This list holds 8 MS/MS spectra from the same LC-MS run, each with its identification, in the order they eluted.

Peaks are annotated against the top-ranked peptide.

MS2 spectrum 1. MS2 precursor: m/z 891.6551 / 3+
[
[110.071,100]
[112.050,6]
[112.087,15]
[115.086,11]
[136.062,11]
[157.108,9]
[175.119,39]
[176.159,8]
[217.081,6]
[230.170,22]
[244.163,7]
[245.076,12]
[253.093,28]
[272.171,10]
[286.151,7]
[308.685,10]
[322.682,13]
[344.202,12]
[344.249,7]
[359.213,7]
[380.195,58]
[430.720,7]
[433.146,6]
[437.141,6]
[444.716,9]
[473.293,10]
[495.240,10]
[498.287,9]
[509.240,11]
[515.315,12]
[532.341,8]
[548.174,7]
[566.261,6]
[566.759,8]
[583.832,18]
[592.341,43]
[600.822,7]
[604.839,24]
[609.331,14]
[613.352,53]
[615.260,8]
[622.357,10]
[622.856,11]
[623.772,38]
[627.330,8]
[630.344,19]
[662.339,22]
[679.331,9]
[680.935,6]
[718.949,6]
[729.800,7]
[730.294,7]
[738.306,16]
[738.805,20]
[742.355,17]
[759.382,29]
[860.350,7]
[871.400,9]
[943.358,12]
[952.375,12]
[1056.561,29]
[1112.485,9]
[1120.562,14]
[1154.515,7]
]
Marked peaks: 515.315 b2 +[+229.1629]-RE; 322.682 b3(2+) +E; 759.382 b4 +D; 380.195 b4(2+); 444.716 b5(2+) +E; 509.240 b6(2+) +E; 566.261 b7(2+) +N; 623.772 b8(2+) +D; 738.306 b10(2+) +ND; 943.358 b13(2+) +NES[+79.9663]; 498.287 b2-NH3; 627.330 b3-NH3; 742.355 b4-NH3; 871.400 b5-NH3; 615.260 b8-NH3(2+); 729.800 b10-NH3(2+); 110.071 imm. H; 112.087 imm. R-NH3; 230.170 tag ion; 566.759 b7(2+)+i; 738.805 b10(2+)+i
Sequence: [+229.1629]-REEDEENDNDNES[+79.9663]DHDEADS
Probability: 0.90
Lower-ranked matches: none found

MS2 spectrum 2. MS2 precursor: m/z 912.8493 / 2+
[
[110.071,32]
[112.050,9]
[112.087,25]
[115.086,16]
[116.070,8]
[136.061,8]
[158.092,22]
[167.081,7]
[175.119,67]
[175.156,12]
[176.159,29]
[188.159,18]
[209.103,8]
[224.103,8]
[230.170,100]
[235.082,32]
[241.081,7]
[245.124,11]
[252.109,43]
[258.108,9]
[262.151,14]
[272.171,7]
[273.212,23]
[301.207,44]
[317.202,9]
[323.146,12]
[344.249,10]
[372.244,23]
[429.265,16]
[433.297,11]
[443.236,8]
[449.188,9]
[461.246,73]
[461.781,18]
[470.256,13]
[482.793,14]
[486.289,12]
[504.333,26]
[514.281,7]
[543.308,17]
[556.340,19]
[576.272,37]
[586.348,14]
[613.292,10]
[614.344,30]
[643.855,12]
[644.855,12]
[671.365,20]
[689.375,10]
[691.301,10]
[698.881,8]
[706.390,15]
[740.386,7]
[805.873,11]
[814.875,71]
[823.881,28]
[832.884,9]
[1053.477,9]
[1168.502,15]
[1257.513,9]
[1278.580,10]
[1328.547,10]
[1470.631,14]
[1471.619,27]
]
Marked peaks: 175.119 y1 +R; 262.151 y2 +S; 461.246 y4 +AQ; 576.272 y5 +D; 691.301 y6 +D; 301.207 b1 +[+229.1629]-A; 372.244 b2 +A; 429.265 b3 +G; 486.289 b4 +G; 543.308 b5 +G; 614.344 b6 +A; 671.365 b7 +G; 158.092 y1-NH3; 245.124 y2-NH3; 443.236 y4-H2O; 740.386 b8-H3PO4; 273.212 a1; 344.249 a2; 586.348 a6; 112.087 imm. R-NH3; 230.170 tag ion
Sequence: [+229.1629]-AAGGGAGS[+79.9663]S[+79.9663]EDDAQSR
Probability: 0.90
Lower-ranked matches: none found

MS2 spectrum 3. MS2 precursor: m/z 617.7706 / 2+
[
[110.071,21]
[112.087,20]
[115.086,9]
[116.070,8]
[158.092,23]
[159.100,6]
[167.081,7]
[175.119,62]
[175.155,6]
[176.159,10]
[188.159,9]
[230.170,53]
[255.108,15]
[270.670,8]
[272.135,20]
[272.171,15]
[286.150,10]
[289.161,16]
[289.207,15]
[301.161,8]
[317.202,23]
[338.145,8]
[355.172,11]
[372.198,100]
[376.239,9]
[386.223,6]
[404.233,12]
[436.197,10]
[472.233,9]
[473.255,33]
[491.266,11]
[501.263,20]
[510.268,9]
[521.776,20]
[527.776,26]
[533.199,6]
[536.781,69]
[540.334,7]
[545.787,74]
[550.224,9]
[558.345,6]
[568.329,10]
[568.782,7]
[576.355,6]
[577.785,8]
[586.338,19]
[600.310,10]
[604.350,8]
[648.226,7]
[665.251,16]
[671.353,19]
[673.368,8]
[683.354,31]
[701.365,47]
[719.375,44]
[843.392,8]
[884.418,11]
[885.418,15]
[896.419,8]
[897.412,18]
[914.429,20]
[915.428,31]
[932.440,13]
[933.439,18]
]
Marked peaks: 175.119 y1 +R; 289.161 y2 +N; 436.197 y3 +M[+15.9949]; 317.202 b1 +[+229.1629]-S; 404.233 b2 +S; 158.092 y1-NH3; 272.135 y2-NH3; 372.198 y3-CH4SO; 600.310 y5-CH4SO; 386.223 b2-H2O; 473.255 b3-H3PO4; 586.338 b4-H3PO4; 701.365 b5-H3PO4; 289.207 a1; 376.239 a2; 568.782 precursor-H3PO4(2+); 112.087 imm. R-NH3; 230.170 tag ion
Sequence: [+229.1629]-SSS[+79.9663]LDM[+15.9949]NR
Probability: 0.90
Lower-ranked matches: [+229.1629]-SS[+79.9663]SLDM[+15.9949]NR - 0.05
The fragments leave the site open.

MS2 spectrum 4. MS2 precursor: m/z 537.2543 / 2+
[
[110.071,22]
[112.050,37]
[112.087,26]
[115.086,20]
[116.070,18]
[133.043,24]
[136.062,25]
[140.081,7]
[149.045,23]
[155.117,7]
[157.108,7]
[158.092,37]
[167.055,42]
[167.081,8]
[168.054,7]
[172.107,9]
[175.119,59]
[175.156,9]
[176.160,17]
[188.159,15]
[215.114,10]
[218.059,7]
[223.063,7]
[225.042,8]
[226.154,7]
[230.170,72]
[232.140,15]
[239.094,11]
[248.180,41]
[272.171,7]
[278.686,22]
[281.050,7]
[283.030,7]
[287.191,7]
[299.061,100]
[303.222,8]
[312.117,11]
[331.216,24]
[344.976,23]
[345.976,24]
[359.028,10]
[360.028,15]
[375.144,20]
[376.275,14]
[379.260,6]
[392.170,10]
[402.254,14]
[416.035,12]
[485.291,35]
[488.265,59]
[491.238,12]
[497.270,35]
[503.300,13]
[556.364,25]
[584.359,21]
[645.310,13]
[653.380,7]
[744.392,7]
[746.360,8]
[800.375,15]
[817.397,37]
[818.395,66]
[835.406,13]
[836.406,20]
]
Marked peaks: 175.119 y1 +R; 232.140 y2 +G; 392.170 y3 +C[+57.0215]; 491.238 y4 +V; 331.216 b1 +[+229.1629]-T; 402.254 b2 +A; 157.108 y1-H2O; 158.092 y1-NH3; 215.114 y2-NH3; 375.144 y3-NH3; 645.310 y6-H3PO4; 485.291 b3-H3PO4; 584.359 b4-H3PO4; 744.392 b5-H3PO4; 303.222 a1; 488.265 precursor-H3PO4(2+); 112.087 imm. R-NH3; 133.043 imm. C(cam); 230.170 tag ion
Sequence: [+229.1629]-TAT[+79.9663]VC[+57.0215]GR
Probability: 0.99
Lower-ranked matches: none found

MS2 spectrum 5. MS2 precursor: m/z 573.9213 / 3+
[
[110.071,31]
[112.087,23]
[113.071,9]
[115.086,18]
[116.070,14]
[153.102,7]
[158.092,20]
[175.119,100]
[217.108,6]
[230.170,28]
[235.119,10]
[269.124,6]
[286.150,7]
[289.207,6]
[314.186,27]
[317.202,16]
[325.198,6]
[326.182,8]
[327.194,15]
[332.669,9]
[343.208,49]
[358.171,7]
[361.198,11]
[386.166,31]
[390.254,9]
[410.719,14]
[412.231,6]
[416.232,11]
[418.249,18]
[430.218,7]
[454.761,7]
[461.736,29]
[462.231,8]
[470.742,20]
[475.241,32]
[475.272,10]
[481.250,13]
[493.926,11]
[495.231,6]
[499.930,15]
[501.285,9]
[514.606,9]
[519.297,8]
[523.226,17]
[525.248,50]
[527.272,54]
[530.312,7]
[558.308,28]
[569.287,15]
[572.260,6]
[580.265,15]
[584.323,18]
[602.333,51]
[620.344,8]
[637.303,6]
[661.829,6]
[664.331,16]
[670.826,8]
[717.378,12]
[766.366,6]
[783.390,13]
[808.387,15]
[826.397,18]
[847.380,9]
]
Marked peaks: 175.119 y1 +R; 343.208 y3 +PA; 317.202 b1 +[+229.1629]-S; 418.249 b2 +T; 519.297 b3 +T; 158.092 y1-NH3; 325.198 y3-H2O; 326.182 y3-NH3; 412.231 y4-H3PO4; 572.260 y5-H3PO4; 461.736 y8-H3PO4(2+); 501.285 b3-H2O; 602.333 b4-H3PO4; 289.207 a1; 390.254 a2; 112.087 imm. R-NH3; 230.170 tag ion
Sequence: [+229.1629]-STTT[+79.9663]PPRC[+57.0215]S[+79.9663]PAR
Probability: 0.98
Lower-ranked matches: none found

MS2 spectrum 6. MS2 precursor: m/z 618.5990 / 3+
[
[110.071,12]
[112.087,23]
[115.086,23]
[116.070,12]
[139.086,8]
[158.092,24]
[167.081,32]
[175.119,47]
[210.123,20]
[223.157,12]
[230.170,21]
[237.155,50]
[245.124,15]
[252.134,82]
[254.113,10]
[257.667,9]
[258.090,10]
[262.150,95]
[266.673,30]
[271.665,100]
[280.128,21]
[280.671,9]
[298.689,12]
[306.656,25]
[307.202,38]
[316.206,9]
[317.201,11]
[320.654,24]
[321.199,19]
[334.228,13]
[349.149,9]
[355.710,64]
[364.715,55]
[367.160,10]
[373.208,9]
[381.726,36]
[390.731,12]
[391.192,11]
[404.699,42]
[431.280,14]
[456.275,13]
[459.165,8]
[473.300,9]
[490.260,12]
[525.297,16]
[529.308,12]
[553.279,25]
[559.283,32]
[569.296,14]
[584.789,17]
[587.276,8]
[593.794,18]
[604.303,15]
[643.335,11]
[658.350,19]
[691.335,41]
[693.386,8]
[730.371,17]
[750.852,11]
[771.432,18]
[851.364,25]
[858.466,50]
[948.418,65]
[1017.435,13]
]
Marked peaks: 175.119 y1 +R; 262.150 y2 +S; 391.192 y3 +E; 490.260 y4 +V; 604.303 y5 +N; 691.335 y6 +S; 851.364 y7 +C[+57.0215]; 948.418 y8 +P; 317.201 b1 +[+229.1629]-S; 473.300 b2 +R; 237.155 b2(2+); 320.654 b3(2+) +S[+79.9663]; 158.092 y1-NH3; 245.124 y2-NH3; 587.276 y5-NH3; 1017.435 y9-H3PO4; 456.275 b2-NH3; 271.665 b3-H3PO4(2+); 321.199 b4-H3PO4(2+); 404.699 b5-H3PO4(2+); 258.090 internal PC[+57.0215]; 459.165 internal PC[+57.0215]SN; 112.087 imm. R-NH3; 230.170 tag ion
Sequence: [+229.1629]-SRS[+79.9663]VS[+79.9663]PC[+57.0215]SNVESR
Probability: 0.99
Lower-ranked matches: none found

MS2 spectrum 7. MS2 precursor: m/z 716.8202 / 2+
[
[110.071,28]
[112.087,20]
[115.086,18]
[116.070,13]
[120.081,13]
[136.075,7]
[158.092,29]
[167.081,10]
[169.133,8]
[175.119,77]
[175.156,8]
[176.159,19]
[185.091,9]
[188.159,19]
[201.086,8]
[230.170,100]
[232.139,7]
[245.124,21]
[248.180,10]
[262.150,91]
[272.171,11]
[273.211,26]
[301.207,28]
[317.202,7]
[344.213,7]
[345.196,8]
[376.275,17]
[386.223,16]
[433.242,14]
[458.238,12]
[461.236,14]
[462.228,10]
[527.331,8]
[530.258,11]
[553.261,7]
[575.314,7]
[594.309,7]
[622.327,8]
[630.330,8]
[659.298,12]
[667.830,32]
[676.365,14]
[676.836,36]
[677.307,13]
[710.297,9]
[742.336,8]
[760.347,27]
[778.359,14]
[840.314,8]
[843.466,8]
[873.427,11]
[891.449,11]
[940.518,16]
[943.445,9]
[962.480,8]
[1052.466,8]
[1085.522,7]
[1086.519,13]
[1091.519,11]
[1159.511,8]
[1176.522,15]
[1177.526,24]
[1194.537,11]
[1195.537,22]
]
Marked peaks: 175.119 y1 +R; 262.150 y2 +S; 462.228 y4 +AE; 575.314 y5 +L; 676.365 y6 +T; 301.207 b1 +[+229.1629]-A; 461.236 b2 +C[+57.0215]; 158.092 y1-NH3; 245.124 y2-NH3; 530.258 b3-H3PO4; 659.298 b4-H3PO4; 760.347 b5-H3PO4; 840.314 b5-H2O; 873.427 b6-H3PO4; 273.211 a1; 433.242 a2; 667.830 precursor-H3PO4(2+); 112.087 imm. R-NH3; 230.170 tag ion
Sequence: [+229.1629]-AC[+57.0215]S[+79.9663]ETLAESR
Probability: 0.95
Lower-ranked matches: none found

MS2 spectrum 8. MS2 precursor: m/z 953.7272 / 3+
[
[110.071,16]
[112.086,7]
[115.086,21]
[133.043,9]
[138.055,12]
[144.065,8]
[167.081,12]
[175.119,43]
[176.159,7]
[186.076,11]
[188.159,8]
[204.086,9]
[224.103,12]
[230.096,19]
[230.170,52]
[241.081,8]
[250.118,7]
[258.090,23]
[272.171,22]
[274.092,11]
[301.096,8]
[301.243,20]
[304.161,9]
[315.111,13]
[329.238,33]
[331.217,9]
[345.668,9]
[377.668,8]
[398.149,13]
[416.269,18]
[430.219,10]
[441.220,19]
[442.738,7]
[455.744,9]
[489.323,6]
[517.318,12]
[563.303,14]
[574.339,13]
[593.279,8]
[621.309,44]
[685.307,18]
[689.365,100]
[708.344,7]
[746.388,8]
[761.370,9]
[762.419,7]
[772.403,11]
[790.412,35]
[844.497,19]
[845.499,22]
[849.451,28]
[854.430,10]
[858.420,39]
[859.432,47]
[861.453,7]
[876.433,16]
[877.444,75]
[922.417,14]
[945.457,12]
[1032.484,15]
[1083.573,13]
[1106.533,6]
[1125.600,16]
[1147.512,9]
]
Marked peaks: 175.119 y1 +R; 304.161 y2 +E; 441.220 y3 +H; 685.307 y5 +PM[+15.9949]; 329.238 b1 +[+229.1629]-V; 416.269 b2 +S; 517.318 b3 +T; 574.339 b4 +G; 689.365 b5 +D; 790.412 b6 +T; 877.444 b7 +S; 621.309 y5-CH4SO; 377.668 y6-H3PO4(2+); 922.417 y8-H3PO4; 772.403 b6-H2O; 859.432 b7-H2O; 301.243 a1; 489.323 a3; 762.419 a6; 849.451 a7; 230.096 internal PC[+57.0215]-CO; 258.090 internal PC[+57.0215]; 315.111 internal PC[+57.0215]G; 110.071 imm. H; 112.086 imm. R-NH3; 133.043 imm. C(cam); 230.170 tag ion
Sequence: [+229.1629]-VSTGDTSPC[+57.0215]GTEEDSSPAS[+79.9663]PM[+15.9949]HER
Probability: 0.95
Lower-ranked matches: none found

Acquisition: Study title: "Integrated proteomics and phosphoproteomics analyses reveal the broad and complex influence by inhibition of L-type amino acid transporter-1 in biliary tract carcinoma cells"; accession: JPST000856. Origin (species): Homo sapiens. Conditions of this sample: strain: KKU-100; material: biliary tract cancer cells; extract: IMAC phosphopeptide enrichment. Proteolysis: trypsin. Spectrometer: Q Exactive.